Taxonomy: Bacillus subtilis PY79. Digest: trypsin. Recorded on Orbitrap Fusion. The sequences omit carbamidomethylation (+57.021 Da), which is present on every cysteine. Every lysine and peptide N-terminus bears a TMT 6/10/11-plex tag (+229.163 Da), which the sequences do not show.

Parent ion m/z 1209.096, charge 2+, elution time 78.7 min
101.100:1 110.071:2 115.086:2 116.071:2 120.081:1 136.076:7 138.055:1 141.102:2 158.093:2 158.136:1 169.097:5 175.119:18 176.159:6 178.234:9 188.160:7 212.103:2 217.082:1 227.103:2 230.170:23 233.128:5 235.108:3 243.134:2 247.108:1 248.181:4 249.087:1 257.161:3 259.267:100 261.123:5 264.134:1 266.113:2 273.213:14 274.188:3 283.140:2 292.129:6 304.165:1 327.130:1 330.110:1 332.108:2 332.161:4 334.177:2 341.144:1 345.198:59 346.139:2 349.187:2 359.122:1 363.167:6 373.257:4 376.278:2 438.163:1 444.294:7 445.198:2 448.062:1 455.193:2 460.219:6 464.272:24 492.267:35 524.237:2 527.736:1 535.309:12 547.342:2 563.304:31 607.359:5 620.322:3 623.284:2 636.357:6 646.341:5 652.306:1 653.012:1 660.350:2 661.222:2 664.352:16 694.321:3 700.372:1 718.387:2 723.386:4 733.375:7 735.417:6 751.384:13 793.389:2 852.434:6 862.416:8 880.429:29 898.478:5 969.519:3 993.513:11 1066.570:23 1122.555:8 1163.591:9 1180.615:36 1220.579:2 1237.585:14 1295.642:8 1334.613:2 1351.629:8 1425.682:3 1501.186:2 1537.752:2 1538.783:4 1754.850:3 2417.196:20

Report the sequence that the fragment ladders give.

The 2+ precursor at m/z 1209.096 corresponds to a neutral mass of 2416.177 Da.

y series read C-terminus first; origin at water plus a proton (19.018):
y1 175.119: +156.101 = R
y2 274.188: +99.069 = V
y3 373.257: +99.069 = V
y4 444.294: +71.037 = A
y5 607.359: +163.065 = Y
y6 735.417: +128.058 = Q
y7 898.478: +163.061 = Y
y8 969.519: +71.041 = A
y9 1066.570: +97.051 = P
y10 1180.615: +114.045 = N
y11 1295.642: +115.027 = D
Last y ion to whole peptide (MH+): 1121.54 = a gap, not read here

b-ion ladder, read starting at the N-terminus, from a single proton (1.007):
b1 345.198: +344.191 = D with the terminal +229.16
b2 492.267: +147.069 = F
b3 563.304: +71.037 = A
b4 664.352: +101.048 = T
b5 751.384: +87.032 = S
b6 880.429: +129.045 = E
b7 993.513: +113.084 = L/I
b8 1122.555: +129.042 = E
b9 1237.585: +115.030 = D
b10 1351.629: +114.044 = N

Peptide matched to the spectrum: DFATSELEDNPAYQYAVVR, computed mass 2416.175 Da. Caveat: nothing in these steps tells L from I.

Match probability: 99%
Fragment assignments: [(120.081, "immonium F"), (136.076, "immonium Y"), (141.102, "PA-CO internal"), (158.093, "y1-NH3"), (169.097, "PA internal"), (175.119, "y1"), (212.103, "NP internal"), (217.082, "SE internal"), (230.170, "intact tag"), (235.108, "AY internal"), (243.134, "EL internal"), (257.161, "y2-NH3"), (264.134, "YQ-CO internal"), (274.188, "y2"), (283.140, "NPA internal"), (292.129, "YQ internal"), (327.130, "DNP internal"), (332.161, "PAY internal"), (334.177, "YAV internal"), (345.198, "b1"), (359.122, "EDN internal"), (363.167, "AYQ internal"), (373.257, "y3"), (444.294, "y4"), (455.193, "YQY internal"), (460.219, "PAYQ internal"), (464.272, "a2"), (492.267, "b2"), (535.309, "a3"), (563.304, "b3"), (607.359, "y5"), (623.284, "PAYQY internal"), (636.357, "a4"), (646.341, "b4-H2O"), (664.352, "b4"), (694.321, "PAYQYA internal"), (718.387, "y6-NH3"), (723.386, "a5"), (733.375, "b5-H2O"), (735.417, "y6"), (751.384, "b5"), (852.434, "a6"), (862.416, "b6-H2O"), (880.429, "b6"), (898.478, "y7"), (969.519, "y8"), (993.513, "b7"), (1066.570, "y9"), (1122.555, "b8"), (1163.591, "y10-NH3"), (1180.615, "y10"), (1237.585, "b9"), (1295.642, "y11"), (1351.629, "b10"), (2417.196, "parent")]